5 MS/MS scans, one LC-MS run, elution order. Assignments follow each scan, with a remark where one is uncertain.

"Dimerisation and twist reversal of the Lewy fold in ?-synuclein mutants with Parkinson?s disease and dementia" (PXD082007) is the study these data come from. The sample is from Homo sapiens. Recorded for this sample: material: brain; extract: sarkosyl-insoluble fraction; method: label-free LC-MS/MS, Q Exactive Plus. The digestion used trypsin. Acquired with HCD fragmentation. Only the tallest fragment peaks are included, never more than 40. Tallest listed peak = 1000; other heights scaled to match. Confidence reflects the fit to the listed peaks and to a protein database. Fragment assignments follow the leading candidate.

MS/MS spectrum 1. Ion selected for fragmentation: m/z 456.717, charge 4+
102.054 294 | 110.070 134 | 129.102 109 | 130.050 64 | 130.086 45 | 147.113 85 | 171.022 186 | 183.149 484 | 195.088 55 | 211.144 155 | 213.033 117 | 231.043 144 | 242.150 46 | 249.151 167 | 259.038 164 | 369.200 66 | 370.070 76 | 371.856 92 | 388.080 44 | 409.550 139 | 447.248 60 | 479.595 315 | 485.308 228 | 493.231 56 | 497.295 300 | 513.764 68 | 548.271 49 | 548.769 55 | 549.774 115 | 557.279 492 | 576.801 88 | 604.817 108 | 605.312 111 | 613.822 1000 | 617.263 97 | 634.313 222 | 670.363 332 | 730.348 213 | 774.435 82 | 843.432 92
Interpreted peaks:
147.113 y1
497.295 y4
249.151 y4 2+
513.764 y9 2+
557.279 y10 2+
371.856 y10 3+
613.822 y11 2+
409.550 y11 3+
670.363 y12 2+
447.248 y12 3+
479.595 y13 3+
259.038 b2
388.080 b3
129.102 y1-H2O
130.086 y1-NH3
548.271 y10-H2O 2+
548.769 y10-NH3 2+
604.817 y11-H2O 2+
605.312 y11-NH3 2+
370.070 b3-H2O
231.043 a2
183.149 internal-PI-CO
211.144 internal-PI
102.054 Imm-E
110.070 Imm-H
Sequence: C[Pyro-carbamidomethyl]DEPILSNRSGDHRGK [medium]

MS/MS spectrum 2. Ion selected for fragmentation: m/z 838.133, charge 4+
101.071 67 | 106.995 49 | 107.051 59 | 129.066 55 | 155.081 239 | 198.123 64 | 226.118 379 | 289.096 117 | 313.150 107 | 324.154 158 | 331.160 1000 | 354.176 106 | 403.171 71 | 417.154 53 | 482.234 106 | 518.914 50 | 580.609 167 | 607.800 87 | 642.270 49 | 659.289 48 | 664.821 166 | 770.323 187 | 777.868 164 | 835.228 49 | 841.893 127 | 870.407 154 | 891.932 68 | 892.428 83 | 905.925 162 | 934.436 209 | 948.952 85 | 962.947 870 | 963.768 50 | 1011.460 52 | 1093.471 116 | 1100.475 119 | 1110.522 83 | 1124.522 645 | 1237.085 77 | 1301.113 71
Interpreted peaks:
331.160 y4
1100.475 y10
403.171 b3
607.800 b10 2+
664.821 b12 2+
777.868 b14 2+
518.914 b14 3+
841.893 b15 2+
870.407 b16 2+
580.609 b16 3+
905.925 b17 2+
934.436 b18 2+
962.947 b19 2+
1124.522 b22 2+
1237.085 b24 2+
1301.113 b25 2+
963.768 b27 3+
313.150 y4-H2O
642.270 b5-H2O
129.066 internal-AG
155.081 internal-GP
198.123 internal-PQ-CO
226.118 internal-PQ
289.096 internal-QC[Carbamidomethyl]
324.154 internal-PPE
354.176 internal-PQQ
417.154 internal-QQC[Carbamidomethyl]
482.234 internal-PQQQ
770.323 internal-PQQQC[Carbamidomethyl]Q
101.071 Imm-Q
Sequence: RMDEQRVDLAGGPEQGAGGPPEPQQQC[Carbamidomethyl]QPGAS with an M+2 precursor [fairly high]
Elemental formula: C135H215N45O51S2

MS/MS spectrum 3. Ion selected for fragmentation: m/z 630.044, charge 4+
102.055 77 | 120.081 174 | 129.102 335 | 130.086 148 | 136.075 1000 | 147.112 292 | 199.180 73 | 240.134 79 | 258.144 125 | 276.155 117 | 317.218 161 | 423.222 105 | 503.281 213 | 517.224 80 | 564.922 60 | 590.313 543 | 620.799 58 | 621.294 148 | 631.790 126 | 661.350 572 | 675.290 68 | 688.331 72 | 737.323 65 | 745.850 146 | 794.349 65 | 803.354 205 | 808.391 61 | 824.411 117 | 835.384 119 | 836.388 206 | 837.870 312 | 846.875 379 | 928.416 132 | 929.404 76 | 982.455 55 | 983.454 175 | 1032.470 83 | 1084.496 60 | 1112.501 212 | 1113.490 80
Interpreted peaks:
147.112 y1
317.218 y3
503.281 y5
590.313 y6
661.350 y7
824.411 y8
258.144 b2
517.224 b5
675.290 b7
631.790 b12 2+
688.331 b13 2+
745.850 b14 2+
803.354 b15 2+
846.875 b16 2+
564.922 b16 3+
928.416 b17 2+
129.102 y1-H2O
130.086 y1-NH3
240.134 b2-H2O
794.349 b15-H2O 2+
837.870 b16-H2O 2+
102.055 Imm-E
136.075 Imm-Y
Sequence: KESGN[Deamidated]GTLSRAC[Carbamidomethyl]LDDSYASGEGLK with an M+1 precursor [fairly high]
Elemental formula: C102H166N30O42S

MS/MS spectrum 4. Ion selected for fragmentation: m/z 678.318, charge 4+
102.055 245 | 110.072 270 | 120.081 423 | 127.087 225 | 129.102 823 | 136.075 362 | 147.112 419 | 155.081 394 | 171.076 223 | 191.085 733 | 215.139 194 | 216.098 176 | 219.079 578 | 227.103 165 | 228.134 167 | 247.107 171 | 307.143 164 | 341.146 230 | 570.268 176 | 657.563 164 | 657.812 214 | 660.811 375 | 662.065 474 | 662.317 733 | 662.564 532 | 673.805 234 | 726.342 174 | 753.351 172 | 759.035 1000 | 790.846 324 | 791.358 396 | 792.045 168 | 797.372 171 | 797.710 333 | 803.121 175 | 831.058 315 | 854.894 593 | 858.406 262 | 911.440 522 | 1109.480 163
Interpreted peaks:
147.112 y1
307.143 y2
660.811 y11 2+
790.846 y13 2+
854.894 y14 2+
570.268 y14 3+
911.440 y15 2+
759.035 y19 3+
797.372 y20 3+
831.058 y21 3+
219.079 b2
129.102 y1-H2O
155.081 b2-CH4SO
191.085 a2
662.065 p-CH4SO 4+
673.805 p-NH3 4+
216.098 internal-NT
227.103 internal-PE
228.134 internal-NI
341.146 internal-PEN
102.055 Imm-E
662.317 p-CH4SO 4+ iso1
662.564 p-CH4SO 4+ iso2
797.710 y20 3+ iso1
Sequence: M[Oxidation]ATDPENIIKEMPVC[Carbamidomethyl]RQTGNTC[Carbamidomethyl]K with an M+1 precursor [fairly high]
Elemental formula: C109H185N33O39S4

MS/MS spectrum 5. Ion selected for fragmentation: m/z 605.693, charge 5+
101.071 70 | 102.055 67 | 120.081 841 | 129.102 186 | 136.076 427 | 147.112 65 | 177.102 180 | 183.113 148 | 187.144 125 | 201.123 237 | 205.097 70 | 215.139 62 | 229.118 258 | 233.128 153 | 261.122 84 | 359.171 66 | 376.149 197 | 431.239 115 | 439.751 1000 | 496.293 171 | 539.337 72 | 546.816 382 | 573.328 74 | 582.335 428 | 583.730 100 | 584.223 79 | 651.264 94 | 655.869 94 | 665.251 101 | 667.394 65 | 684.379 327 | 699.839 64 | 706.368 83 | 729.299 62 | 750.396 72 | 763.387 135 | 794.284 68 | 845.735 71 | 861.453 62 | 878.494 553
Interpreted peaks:
147.112 y1
539.337 y4
667.394 y5
878.494 y7
439.751 y7 2+
496.293 y8 2+
546.816 y9 2+
582.335 y10 2+
655.869 y11 2+
684.379 y12 2+
706.368 y18 3+
845.735 y22 3+
229.118 b2
129.102 y1-H2O
431.239 y7-NH3 2+
573.328 y10-H2O 2+
201.123 a2
177.102 internal-GF-CO
187.144 internal-TL-CO
205.097 internal-GF
215.139 internal-TL
233.128 internal-PY-CO
261.122 internal-PY
376.149 internal-DPY
101.071 Imm-Q
102.055 Imm-E
120.081 Imm-F
136.076 Imm-Y
Sequence: LDPYDSSEDDKEYVGFATLPNQVHRK with an M+1 precursor [fairly high]
Elemental formula: C133H199N35O46